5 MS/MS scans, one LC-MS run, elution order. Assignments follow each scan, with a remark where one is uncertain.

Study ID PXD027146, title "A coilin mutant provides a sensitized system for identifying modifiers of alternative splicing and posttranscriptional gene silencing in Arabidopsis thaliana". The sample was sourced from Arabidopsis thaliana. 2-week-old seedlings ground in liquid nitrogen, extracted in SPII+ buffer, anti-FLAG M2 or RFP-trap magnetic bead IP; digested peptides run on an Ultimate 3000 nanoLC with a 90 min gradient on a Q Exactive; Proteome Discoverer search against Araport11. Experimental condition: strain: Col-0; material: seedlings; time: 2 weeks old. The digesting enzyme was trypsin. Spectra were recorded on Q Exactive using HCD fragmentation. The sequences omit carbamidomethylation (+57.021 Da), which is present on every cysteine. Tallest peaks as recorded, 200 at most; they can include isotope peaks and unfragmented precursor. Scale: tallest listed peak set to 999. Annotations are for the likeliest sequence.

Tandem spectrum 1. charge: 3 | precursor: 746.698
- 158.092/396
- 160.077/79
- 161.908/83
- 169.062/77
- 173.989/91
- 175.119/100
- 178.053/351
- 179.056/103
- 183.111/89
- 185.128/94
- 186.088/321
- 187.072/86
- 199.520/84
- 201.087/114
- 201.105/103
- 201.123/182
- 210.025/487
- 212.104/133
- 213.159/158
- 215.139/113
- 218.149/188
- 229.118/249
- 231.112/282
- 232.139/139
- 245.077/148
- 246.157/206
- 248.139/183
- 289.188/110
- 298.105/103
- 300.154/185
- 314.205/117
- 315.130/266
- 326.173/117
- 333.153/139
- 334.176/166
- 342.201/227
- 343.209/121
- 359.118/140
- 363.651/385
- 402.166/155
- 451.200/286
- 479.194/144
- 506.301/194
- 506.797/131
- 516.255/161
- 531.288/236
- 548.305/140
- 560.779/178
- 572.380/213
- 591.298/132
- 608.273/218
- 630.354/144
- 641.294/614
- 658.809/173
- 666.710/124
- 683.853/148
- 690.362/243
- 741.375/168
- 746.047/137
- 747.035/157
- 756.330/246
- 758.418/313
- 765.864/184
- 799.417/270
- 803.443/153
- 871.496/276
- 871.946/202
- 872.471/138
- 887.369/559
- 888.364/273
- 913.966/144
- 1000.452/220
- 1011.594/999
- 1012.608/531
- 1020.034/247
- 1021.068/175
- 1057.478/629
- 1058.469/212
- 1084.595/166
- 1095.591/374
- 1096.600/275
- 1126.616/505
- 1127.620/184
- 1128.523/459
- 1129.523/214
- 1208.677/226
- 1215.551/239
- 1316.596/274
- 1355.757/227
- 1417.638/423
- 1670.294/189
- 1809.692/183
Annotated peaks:
175.119,y1+ +R
246.157,y2+ +A
641.294,y5+ +HEE
756.330,y6+ +D
887.369,y7+ +M
1000.452,y8+ +I
1057.478,y9+ +G
1128.523,y10+ +A
1215.551,y11+ +S
608.273,y11++
1316.596,y12+ +T
658.809,y12++
1417.638,y13+ +T
765.864,y14++ +L
871.946,y16++ +IV
333.153,b3+ +QFG
158.092,y1-NH3+
479.194,b4-NH3+
591.298,b5-H2O+
690.362,b6-H2O+
803.443,b7-H2O+
248.139,a2+
314.205,internal VLT
334.176,internal GYI
1129.523,y10+ isotope
Best hit: QFGYIVLTTSAGIMDHEEAR [near certain, 98%]

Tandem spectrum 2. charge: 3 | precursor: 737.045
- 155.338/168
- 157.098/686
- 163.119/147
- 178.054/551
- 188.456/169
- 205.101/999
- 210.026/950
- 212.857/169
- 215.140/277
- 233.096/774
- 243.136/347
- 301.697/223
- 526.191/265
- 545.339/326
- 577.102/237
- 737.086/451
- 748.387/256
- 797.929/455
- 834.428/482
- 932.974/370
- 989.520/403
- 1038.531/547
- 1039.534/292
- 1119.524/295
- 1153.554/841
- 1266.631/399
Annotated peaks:
545.339,y4+
834.428,y7+ +SSD
1038.531,y9+ +GF
1153.554,y10+ +D
1266.631,y11+ +L
233.096,b2+ +TM
205.101,a2+
215.140,internal LE-CO
243.136,internal LE
1039.534,y9+ isotope
Best hit: TMLELLNQLDGFSSDERIK [very likely, 90%]

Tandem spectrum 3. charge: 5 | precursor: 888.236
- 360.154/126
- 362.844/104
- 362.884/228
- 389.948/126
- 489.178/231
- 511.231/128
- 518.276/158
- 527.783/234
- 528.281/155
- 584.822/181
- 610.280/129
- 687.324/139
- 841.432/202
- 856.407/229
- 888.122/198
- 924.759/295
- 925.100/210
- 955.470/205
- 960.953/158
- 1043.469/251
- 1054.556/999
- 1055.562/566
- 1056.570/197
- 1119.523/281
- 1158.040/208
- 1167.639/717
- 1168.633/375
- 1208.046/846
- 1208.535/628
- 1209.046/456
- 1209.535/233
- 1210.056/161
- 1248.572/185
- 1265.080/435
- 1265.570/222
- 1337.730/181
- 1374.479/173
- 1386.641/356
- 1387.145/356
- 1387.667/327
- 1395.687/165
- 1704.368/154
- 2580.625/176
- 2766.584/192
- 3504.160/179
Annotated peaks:
518.276,y4+
841.432,y7+ +SVH
1119.523,y9+ +YD
960.953,y15++
1208.046,y19++
1386.641,y22++ +PFI
924.759,y22+++
1054.556,b9+
527.783,b9++
1167.639,b10+ +L
1337.730,b12+ +VA
360.154,internal DPF
528.281,b9++ isotope
925.100,y22+++ isotope
1055.562,b9+ isotope
1056.570,b9+ 2nd isotope
1168.633,b10+ isotope
1387.145,y22++ isotope
Best hit: VVLQRDDVELVAVNDPFITTEYMTYMFKYDSVHGQWK [very likely, 90%]

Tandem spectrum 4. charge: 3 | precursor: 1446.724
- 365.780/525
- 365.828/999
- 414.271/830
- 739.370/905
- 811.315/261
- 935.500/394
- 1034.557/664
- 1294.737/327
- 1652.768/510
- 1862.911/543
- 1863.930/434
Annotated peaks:
414.271,y4+
1652.768,y15+
1862.911,y17+ +PI
739.370,b7+
935.500,b9+ +PV
1034.557,b10+ +V
1294.737,b12+ +FL
Best hit: AAIRDPDPVVFLENELLYGESFPISEEALDSSFCLPIGK [toss-up, 60%]

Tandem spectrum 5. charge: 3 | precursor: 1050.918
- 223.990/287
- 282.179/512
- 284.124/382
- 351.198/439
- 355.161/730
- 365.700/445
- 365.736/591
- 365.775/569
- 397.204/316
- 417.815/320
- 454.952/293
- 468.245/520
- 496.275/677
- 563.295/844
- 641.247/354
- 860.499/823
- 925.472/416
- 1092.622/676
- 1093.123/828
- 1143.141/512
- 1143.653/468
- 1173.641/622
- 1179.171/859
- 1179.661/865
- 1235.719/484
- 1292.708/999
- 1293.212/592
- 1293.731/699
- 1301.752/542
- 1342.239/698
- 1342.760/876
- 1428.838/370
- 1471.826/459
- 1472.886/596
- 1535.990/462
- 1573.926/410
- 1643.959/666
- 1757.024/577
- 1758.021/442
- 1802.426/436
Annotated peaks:
563.295,y4+
860.499,y7+ +LLA
1173.641,y10+ +VVD
1301.752,y11+ +K
1643.959,y15+
1757.024,y16+ +L
1092.622,y20++
1143.141,y21++ +T
1292.708,y24++ +DLA
1342.239,y25++ +V
284.124,b3+ +DAP
355.161,b4+ +A
468.245,b5+ +L
365.700,y6-NH3++
282.179,internal PAL
496.275,internal PALVD
1093.123,y20++ isotope
1293.212,y24++ isotope
1758.021,y16+ isotope
Best hit: DAPALVDLATGQEILATGIKVVDLLAPYQR [very likely, 90%]